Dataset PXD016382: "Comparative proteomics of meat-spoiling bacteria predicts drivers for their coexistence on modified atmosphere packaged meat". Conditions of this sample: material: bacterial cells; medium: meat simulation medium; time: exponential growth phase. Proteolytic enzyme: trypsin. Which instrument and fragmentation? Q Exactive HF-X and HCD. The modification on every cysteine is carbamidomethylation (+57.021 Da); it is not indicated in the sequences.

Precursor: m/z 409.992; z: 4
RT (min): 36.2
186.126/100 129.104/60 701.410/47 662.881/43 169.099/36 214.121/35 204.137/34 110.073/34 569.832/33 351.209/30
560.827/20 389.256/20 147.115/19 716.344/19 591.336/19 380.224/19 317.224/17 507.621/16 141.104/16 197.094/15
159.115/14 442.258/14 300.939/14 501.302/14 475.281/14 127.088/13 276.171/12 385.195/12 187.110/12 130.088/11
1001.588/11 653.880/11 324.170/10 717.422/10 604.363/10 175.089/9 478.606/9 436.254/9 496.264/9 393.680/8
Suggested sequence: VNVSVHTAKPGMVIGK
Estimated probability: 99%
Elemental formula: C72H125N21O20S | Intensity explained: 75% | Bonds covered: 9 of 15 | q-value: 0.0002 | Precursor neutral mass: 1635.939 Da | Residues whose order the peaks leave open: V1-N2, S4-V5, T7-K9, G11-V13
Explained peaks: 110.073 = imm H | 129.104 = y1-H2O+ | 130.088 = y1-NH3+ | 147.115 = y1+ | 159.115 = y3++ | 186.126 = a2+ | 187.110 = y2-NH3+ | 197.094 = b2-NH3+ | 204.137 = y2+ | 214.121 = b2+ | 317.224 = y3+ | 324.170 = internal SVH | 351.209 = y7++ | 380.224 = y11+++ | 385.195 = internal PGMV | 442.258 = y13+++ | 475.281 = y14+++ | 478.606 = b14+++ | 501.302 = y10++ | 560.827 = y11-H2O++ | 569.832 = y11++ | 604.363 = y6+ | 653.880 = y13-H2O++ | 662.881 = y13++ | 701.410 = y7+ | 1001.588 = y10+